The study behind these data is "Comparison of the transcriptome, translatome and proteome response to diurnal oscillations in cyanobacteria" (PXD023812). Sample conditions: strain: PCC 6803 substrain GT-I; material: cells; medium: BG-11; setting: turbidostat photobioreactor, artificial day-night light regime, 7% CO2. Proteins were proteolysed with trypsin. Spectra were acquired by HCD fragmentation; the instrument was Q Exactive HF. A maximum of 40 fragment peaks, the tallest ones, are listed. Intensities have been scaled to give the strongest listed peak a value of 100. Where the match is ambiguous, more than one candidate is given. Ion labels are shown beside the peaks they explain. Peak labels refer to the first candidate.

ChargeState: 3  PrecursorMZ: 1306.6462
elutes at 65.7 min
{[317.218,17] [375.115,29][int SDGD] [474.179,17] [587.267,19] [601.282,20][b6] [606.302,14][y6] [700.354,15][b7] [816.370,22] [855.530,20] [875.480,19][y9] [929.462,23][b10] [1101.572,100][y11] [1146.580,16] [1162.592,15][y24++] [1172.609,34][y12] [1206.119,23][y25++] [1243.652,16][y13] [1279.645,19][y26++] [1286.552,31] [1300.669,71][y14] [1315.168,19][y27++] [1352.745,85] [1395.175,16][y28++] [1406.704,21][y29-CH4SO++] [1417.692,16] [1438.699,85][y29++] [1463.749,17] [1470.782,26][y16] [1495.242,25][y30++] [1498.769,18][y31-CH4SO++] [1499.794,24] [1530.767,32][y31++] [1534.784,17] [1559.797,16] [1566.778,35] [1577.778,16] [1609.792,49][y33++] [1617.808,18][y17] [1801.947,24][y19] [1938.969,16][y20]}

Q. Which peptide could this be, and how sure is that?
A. LISDGDVSAAISC(cam)AFSGTNIHALM(ox)GIGAAPEGVISAAAMR - 99%

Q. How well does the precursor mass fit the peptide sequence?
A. By calculation the m/z is 1306.6447, which means an error of +1.2 ppm.

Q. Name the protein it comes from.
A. D-fructose 1,6-bisphosphatase class 2/sedoheptulose 1,7-bisphosphatase (slr2094, P73922), residues 195 to 234.